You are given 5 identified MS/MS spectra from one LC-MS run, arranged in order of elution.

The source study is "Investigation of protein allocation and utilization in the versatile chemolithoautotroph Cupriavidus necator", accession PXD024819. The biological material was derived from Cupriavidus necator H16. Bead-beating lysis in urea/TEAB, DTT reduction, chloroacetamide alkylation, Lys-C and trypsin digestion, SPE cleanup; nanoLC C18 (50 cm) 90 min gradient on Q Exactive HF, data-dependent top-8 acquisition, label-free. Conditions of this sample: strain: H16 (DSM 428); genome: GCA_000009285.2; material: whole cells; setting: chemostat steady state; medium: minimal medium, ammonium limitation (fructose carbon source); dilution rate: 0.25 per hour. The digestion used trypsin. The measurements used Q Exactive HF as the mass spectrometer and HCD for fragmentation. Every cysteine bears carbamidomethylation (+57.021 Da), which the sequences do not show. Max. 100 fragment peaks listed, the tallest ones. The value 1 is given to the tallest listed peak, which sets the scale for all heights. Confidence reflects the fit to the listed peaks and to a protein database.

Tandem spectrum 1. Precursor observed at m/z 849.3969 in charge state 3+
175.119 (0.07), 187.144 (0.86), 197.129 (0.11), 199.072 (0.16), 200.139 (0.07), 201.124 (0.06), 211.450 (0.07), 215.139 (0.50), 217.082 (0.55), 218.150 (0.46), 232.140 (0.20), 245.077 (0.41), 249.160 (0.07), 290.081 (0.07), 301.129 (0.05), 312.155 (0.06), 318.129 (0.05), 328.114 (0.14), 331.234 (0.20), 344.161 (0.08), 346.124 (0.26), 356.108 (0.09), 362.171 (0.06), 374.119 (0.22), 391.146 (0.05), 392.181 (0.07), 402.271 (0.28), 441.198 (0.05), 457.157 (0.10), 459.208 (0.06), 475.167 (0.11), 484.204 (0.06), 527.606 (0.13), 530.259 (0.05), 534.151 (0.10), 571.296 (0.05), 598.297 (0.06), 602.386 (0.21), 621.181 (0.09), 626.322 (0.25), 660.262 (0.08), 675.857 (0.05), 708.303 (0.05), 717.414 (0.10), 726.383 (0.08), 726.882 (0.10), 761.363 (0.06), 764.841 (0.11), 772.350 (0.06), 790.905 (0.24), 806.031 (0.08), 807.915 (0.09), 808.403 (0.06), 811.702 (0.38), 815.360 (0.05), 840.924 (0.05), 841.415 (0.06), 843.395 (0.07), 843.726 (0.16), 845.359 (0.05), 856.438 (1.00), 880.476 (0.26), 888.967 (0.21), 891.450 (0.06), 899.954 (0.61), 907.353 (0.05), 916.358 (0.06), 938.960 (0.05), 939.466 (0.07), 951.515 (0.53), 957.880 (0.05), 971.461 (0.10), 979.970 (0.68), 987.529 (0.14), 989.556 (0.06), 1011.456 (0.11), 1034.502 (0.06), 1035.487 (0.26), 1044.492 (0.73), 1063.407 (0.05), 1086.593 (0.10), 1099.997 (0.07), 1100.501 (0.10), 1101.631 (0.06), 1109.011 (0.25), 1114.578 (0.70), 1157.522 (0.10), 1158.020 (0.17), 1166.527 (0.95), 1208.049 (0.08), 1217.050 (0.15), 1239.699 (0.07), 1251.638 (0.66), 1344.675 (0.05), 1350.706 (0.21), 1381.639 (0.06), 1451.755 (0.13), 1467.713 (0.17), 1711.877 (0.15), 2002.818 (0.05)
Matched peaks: y2 at 218.150 | y3 at 331.234 | y4 at 402.271 | y6 at 602.386 | y7 at 717.414 | y8 at 880.476 | y9 at 951.515 | y10 at 1114.578 | y11 at 1251.638 | y11++ at 626.322 | y12 at 1350.706 | y12++ at 675.857 | y13 at 1451.755 | y13++ at 726.383 | y14++ at 807.915 | y15 at 1711.877 | y15++ at 856.438 | y16++ at 899.954 | y17++ at 979.970 | y18++ at 1044.492 | y19++ at 1109.011 | y20++ at 1166.527 | y21++ at 1217.050 | y21+++ at 811.702 | b2 at 215.139 | b4 at 459.208 | y2-H2O at 200.139 | y2-NH3 at 201.124 | y16-NH3++ at 891.450 | y17-NH3++ at 971.461 | y18-H2O++ at 1035.487 | y19-H2O++ at 1099.997 | y19-NH3++ at 1100.501 | y20-H2O++ at 1157.522 | y20-NH3++ at 1158.020 | y21-H2O++ at 1208.049 | b2-H2O at 197.129 | b3-H2O at 312.155 | b4-H2O at 441.198 | a2 at 187.144 | precursor-H2O+++ at 843.395 | precursor-NH3+++ at 843.726 | TN[Deamidated]-H2O internal at 199.072 | TN[Deamidated] internal at 217.082 | N[Deamidated]E internal at 245.077 | EC internal at 290.081 | HY internal at 301.129 | TN[Deamidated]E-H2O internal at 328.114 | PYT-H2O internal at 344.161 | TN[Deamidated]E internal at 346.124 | N[Deamidated]EE-H2O internal at 356.108 | PYT internal at 362.171 | N[Deamidated]EE internal at 374.119 | TN[Deamidated]EE internal at 475.167 | N[Deamidated]EEC internal at 534.151 | PYTVH internal at 598.297 | PYTVHY internal at 761.363 | y13++ isotope at 726.882
Possible identities:
1. LTN[Deamidated]EECSPYTVHYAYDTVALAK | very strong

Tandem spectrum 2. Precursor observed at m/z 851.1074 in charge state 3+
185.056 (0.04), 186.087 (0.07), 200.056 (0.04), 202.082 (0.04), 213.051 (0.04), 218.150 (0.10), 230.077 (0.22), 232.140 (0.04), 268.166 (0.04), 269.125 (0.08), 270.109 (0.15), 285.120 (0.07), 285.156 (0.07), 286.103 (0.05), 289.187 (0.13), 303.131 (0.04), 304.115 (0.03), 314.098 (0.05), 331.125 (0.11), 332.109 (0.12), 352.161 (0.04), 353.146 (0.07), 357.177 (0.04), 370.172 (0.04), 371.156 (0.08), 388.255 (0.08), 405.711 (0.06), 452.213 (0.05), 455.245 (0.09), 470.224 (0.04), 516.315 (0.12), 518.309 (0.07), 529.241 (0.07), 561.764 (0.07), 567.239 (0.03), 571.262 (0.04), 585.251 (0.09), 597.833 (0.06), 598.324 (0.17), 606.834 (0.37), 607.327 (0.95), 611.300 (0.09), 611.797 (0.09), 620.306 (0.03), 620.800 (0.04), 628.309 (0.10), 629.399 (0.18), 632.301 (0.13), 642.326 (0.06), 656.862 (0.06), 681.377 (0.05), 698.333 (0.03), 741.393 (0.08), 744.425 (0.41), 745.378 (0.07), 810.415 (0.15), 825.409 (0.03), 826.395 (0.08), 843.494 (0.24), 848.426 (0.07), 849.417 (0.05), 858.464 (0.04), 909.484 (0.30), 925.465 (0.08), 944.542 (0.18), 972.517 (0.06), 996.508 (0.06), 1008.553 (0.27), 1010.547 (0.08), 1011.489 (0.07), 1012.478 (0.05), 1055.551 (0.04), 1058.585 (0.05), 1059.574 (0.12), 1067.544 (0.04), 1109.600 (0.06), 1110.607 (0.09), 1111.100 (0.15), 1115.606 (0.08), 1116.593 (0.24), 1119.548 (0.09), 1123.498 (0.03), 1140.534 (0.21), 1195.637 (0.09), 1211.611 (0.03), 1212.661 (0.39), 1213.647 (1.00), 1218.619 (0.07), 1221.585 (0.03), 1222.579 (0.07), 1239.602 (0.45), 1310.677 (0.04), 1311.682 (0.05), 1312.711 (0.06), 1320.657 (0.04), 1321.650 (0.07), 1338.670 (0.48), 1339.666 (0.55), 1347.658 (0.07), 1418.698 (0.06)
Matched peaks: y2 at 218.150 | y3 at 289.187 | y4 at 388.255 | y5 at 516.315 | y6 at 629.399 | y7 at 744.425 | y8 at 843.494 | y9 at 944.542 | y10 at 1059.574 | y11 at 1116.593 | y12 at 1213.647 | y12++ at 607.327 | y13 at 1312.711 | y13++ at 656.862 | y21++ at 1111.100 | b2 at 230.077 | b3 at 331.125 | b8 at 848.426 | b9 at 1011.489 | b10 at 1140.534 | b11 at 1239.602 | b11++ at 620.306 | b12 at 1338.670 | y12-H2O at 1195.637 | y12-H2O++ at 598.324 | b2-NH3 at 213.051 | b3-NH3 at 314.098 | b10-NH3 at 1123.498 | b10-H2O++ at 561.764 | b11-H2O at 1221.585 | b11-NH3 at 1222.579 | b11-H2O++ at 611.300 | b11-NH3++ at 611.797 | b12-H2O at 1320.657 | b12-NH3 at 1321.650 | b13-NH3 at 1418.698 | a2 at 202.082 | a3 at 303.131 | a11 at 1211.611 | a12 at 1310.677 | PAV internal at 268.166 | PGN[Deamidated] internal at 270.109 | DIQ internal at 357.177 | PGN[Deamidated]T internal at 371.156 | PGN[Deamidated]TV internal at 470.224 | PAVIH internal at 518.309 | HYEV internal at 529.241 | PGN[Deamidated]TVD internal at 585.251 | PAVIHY internal at 681.377 | a12 isotope at 1311.682 | b12 isotope at 1339.666
Possible identities:
1. DNTPAVIHYEVVPGN[Deamidated]TVDIQVAAK | strong

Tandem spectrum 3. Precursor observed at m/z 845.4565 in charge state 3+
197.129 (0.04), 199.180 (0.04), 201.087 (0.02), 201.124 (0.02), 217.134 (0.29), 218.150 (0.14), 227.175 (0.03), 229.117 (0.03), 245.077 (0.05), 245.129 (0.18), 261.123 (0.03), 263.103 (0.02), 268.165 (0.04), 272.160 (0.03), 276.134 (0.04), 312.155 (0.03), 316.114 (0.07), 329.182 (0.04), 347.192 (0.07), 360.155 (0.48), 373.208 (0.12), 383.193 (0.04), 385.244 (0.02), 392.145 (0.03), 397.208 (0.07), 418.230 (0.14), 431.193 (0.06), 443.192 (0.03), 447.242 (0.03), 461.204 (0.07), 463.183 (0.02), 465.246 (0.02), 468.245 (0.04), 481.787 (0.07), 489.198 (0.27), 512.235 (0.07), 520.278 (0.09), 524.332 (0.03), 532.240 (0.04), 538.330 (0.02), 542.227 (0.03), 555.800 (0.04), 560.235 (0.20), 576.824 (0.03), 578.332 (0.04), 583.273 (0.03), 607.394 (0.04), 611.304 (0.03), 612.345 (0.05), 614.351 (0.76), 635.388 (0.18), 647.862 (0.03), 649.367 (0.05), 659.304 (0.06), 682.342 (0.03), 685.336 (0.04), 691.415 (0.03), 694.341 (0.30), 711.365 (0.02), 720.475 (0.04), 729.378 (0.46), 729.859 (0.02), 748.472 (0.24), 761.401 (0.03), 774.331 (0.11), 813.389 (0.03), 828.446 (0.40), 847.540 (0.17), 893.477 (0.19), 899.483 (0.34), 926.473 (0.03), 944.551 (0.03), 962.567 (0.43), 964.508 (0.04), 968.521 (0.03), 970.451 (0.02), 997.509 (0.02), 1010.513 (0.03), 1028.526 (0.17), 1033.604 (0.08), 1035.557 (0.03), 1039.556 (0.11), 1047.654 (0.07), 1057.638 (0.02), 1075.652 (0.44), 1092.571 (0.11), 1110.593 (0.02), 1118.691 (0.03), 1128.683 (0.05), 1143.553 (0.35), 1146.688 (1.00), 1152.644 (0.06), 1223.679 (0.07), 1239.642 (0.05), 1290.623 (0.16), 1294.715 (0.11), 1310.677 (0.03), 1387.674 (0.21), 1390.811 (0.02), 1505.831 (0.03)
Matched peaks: y2 at 218.150 | y3 at 347.192 | y4 at 418.230 | y6 at 614.351 | y7 at 729.378 | y8 at 828.446 | y9 at 899.483 | y10 at 1028.526 | y11 at 1143.553 | y12 at 1290.623 | y13 at 1387.674 | y13++ at 694.341 | y14++ at 729.859 | b3 at 272.160 | b4 at 385.244 | b6 at 635.388 | b7 at 748.472 | b8 at 847.540 | b9 at 962.567 | b9++ at 481.787 | b10 at 1075.652 | b10++ at 538.330 | b11 at 1146.688 | b13 at 1390.811 | b14 at 1505.831 | y2-NH3 at 201.124 | y3-H2O at 329.182 | y7-H2O at 711.365 | y10-H2O at 1010.513 | y13-H2O++ at 685.336 | b9-H2O at 944.551 | b10-H2O at 1057.638 | b11-H2O at 1128.683 | a6 at 607.394 | a7 at 720.475 | a10 at 1047.654 | a11 at 1118.691 | PV internal at 197.129 | LL-CO internal at 199.180 | EA internal at 201.087 | PF-CO internal at 217.134 | LL internal at 227.175 | DL internal at 229.117 | DE internal at 245.077 | PF internal at 245.129 | FD internal at 263.103 | PVA internal at 268.165 | VDP internal at 312.155 | DEA internal at 316.114 | PFD internal at 360.155 | AVDP internal at 383.193 | FDE internal at 392.145 | DLAP internal at 397.208 | APFD internal at 431.193 | FDEA internal at 463.183 | HIVD internal at 465.246 | PVAEA internal at 468.245 | PFDE internal at 489.198 | PFDEA internal at 560.235 | PFDEAV internal at 659.304
Possible identities:
1. TGLLLHIVDLAPFDEAVDPVAEAK with an M+1 precursor | very strong

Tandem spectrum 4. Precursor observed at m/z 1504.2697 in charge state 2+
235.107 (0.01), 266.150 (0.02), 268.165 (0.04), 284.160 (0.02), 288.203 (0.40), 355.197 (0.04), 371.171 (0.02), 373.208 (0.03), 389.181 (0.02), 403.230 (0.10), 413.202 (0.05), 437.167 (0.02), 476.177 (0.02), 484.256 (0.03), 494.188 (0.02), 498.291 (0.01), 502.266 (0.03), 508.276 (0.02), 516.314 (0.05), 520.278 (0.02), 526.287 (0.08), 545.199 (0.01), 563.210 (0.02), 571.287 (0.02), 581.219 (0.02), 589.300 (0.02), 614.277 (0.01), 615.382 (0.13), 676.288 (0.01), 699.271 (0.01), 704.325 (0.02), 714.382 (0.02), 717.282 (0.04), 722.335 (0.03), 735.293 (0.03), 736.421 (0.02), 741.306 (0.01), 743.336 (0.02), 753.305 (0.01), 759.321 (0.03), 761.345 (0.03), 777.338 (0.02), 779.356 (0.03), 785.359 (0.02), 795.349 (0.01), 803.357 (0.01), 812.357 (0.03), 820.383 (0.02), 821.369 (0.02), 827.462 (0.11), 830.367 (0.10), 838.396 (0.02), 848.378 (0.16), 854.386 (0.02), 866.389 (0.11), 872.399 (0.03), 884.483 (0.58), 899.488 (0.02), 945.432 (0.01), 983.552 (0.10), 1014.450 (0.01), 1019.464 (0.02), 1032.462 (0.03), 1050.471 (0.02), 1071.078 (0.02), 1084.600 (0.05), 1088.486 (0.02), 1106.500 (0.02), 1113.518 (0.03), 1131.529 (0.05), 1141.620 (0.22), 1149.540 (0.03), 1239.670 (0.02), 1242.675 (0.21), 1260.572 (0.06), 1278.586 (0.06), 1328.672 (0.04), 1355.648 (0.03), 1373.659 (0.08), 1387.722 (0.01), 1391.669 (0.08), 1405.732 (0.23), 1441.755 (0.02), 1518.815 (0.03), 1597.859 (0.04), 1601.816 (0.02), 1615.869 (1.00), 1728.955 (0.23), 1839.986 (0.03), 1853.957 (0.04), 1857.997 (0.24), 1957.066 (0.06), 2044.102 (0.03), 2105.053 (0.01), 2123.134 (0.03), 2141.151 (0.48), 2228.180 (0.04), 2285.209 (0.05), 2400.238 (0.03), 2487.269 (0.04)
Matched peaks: y2 at 288.203 | y3 at 403.230 | y4 at 516.314 | y5 at 615.382 | y7 at 827.462 | y8 at 884.483 | y9 at 983.552 | y10 at 1084.600 | y11 at 1141.620 | y12 at 1242.675 | y13 at 1405.732 | y14 at 1518.815 | y15 at 1615.869 | y16 at 1728.955 | y17 at 1857.997 | y18 at 1957.066 | y19 at 2044.102 | y20 at 2141.151 | y20++ at 1071.078 | y21 at 2228.180 | y22 at 2285.209 | y23 at 2400.238 | y24 at 2487.269 | b4 at 373.208 | b5 at 520.278 | b7 at 722.335 | b8 at 779.356 | b9 at 866.389 | b11 at 1050.471 | b12 at 1149.540 | b13 at 1278.586 | b14 at 1391.669 | b16 at 1601.816 | y13-H2O at 1387.722 | y15-H2O at 1597.859 | y17-H2O at 1839.986 | y20-H2O at 2123.134 | b3-H2O at 268.165 | b4-H2O at 355.197 | b5-H2O at 502.266 | b6-H2O at 589.300 | b7-H2O at 704.325 | b8-H2O at 761.345 | b9-H2O at 848.378 | b10-H2O at 945.432 | b11-H2O at 1032.462 | b12-H2O at 1131.529 | b13-H2O at 1260.572 | b14-H2O at 1373.659 | b21-H2O at 2105.053 | a9 at 838.396 | SF internal at 235.107 | PSV-H2O internal at 266.150 | PSV internal at 284.160 | PSVE internal at 413.202 | SFSD internal at 437.167 | PSVEL internal at 526.287
Possible identities:
1. ATLSFSDGSPSVELPIYTGTVGPDVIDIR with an M+1 precursor | very strong

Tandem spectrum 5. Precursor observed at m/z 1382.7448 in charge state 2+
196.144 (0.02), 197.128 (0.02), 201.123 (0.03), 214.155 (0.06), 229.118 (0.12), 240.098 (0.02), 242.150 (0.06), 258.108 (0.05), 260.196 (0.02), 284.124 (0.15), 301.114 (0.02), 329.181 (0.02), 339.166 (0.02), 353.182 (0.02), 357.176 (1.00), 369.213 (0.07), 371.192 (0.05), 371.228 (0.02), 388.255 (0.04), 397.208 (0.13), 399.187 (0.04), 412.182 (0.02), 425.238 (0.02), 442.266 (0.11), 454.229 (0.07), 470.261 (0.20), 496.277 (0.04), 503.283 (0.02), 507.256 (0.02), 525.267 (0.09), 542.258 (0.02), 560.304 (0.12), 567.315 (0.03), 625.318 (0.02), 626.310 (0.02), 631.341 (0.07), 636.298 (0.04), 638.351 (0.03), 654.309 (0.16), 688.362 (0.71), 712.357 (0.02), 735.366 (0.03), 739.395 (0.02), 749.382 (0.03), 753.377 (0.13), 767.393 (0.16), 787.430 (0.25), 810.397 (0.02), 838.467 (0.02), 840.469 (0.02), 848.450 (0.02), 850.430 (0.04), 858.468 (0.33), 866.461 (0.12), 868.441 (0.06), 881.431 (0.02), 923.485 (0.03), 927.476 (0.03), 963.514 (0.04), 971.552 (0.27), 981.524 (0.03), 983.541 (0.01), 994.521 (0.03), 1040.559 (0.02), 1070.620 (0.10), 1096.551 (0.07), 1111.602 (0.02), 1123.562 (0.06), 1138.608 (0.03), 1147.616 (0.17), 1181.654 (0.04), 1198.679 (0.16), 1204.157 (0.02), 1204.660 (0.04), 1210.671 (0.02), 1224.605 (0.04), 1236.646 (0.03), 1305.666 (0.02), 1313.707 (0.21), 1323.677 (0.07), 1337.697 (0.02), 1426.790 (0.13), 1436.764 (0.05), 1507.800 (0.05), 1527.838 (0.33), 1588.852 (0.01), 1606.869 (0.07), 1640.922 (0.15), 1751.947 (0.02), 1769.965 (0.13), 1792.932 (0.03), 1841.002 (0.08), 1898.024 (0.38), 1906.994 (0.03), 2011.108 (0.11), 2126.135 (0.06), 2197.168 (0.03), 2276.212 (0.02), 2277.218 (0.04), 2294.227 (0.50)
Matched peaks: y2 at 260.196 | y3 at 388.255 | y4 at 503.283 | y5 at 560.304 | y6 at 631.341 | y7 at 688.362 | y8 at 787.430 | y9 at 858.468 | y10 at 971.552 | y11 at 1070.620 | y12 at 1198.679 | y13 at 1313.707 | y14 at 1426.790 | y15 at 1527.838 | y16 at 1640.922 | y17 at 1769.965 | y18 at 1841.002 | y19 at 1898.024 | y20 at 2011.108 | y21 at 2126.135 | y22 at 2197.168 | y23 at 2294.227 | y23++ at 1147.616 | y24++ at 1204.157 | b2 at 229.118 | b3 at 357.176 | b4 at 470.261 | b5 at 567.315 | b6 at 638.351 | b7 at 753.377 | b8 at 866.461 | b9 at 923.485 | b10 at 994.521 | b11 at 1123.562 | b12 at 1236.646 | b13 at 1337.697 | b17 at 1792.932 | y3-NH3 at 371.228 | y12-NH3 at 1181.654 | y17-H2O at 1751.947 | y23-H2O at 2276.212 | y23-H2O++ at 1138.608 | b3-H2O at 339.166 | b7-H2O at 735.366 | b8-H2O at 848.450 | a2 at 201.123 | a3 at 329.181 | a4 at 442.266 | a8 at 838.467 | QI-CO internal at 214.155 | EQ-H2O internal at 240.098 | QI internal at 242.150 | EQ internal at 258.108 | PAD internal at 284.124 | GDQ internal at 301.114 | EQI-H2O internal at 353.182 | EQI internal at 371.192 | IPAD internal at 397.208 | PADIG internal at 454.229 | PADIGA internal at 525.267 | y24++ isotope at 1204.660 | y23-H2O isotope at 2277.218
Possible identities:
1. VEQIPADIGAEITLDQVLAVGAGDQIK with an M+1 precursor | very strong